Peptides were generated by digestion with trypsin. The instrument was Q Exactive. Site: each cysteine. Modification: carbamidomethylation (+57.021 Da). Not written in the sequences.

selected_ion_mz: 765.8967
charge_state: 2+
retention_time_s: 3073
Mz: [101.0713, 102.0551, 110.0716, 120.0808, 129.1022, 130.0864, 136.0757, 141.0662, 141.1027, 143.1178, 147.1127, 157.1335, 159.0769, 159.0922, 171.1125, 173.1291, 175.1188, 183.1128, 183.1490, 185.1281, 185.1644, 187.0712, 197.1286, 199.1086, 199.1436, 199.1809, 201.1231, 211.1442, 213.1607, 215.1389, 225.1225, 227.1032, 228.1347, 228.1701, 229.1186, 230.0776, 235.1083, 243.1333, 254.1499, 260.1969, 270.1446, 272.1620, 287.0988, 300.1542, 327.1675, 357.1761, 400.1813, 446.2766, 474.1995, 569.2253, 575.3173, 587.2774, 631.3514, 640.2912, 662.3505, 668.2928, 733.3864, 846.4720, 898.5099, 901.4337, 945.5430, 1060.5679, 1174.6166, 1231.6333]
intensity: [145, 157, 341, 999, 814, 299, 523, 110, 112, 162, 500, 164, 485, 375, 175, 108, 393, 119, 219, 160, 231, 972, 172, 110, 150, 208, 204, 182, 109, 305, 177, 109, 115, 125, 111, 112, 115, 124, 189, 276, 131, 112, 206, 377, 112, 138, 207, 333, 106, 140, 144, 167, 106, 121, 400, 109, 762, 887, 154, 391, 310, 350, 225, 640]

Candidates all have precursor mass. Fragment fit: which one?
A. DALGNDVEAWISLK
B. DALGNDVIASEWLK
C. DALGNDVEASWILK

Option B. b and y ions that find a matching peak: 10 for A, 14 for B and 10 for C.

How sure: 99%
Fragment ions: 102.0551 -> immonium E, 129.1022 -> y1-18, 130.0864 -> y1-17, 143.1178 -> int(LG-28), 147.1127 -> y1, 157.1335 -> int(AL-28), 159.0769 -> a2, 159.0922 -> immonium W, 171.1125 -> int(LG), 185.1281 -> int(AL), 185.1644 -> int(VI-28), 187.0712 -> b2, 213.1607 -> int(VI), 230.0776 -> int(ND), 260.1969 -> y2, 272.1620 -> a3, 287.0988 -> int(GND), 300.1542 -> b3, 357.1761 -> b4, 400.1813 -> int(LGND), 446.2766 -> y3, 474.1995 -> int(ASEW), 569.2253 -> b6-17, 575.3173 -> y4, 662.3505 -> y5, 668.2928 -> b7-17, 733.3864 -> y6, 846.4720 -> y7, 945.5430 -> y8, 1060.5679 -> y9, 1174.6166 -> y10, 1231.6333 -> y11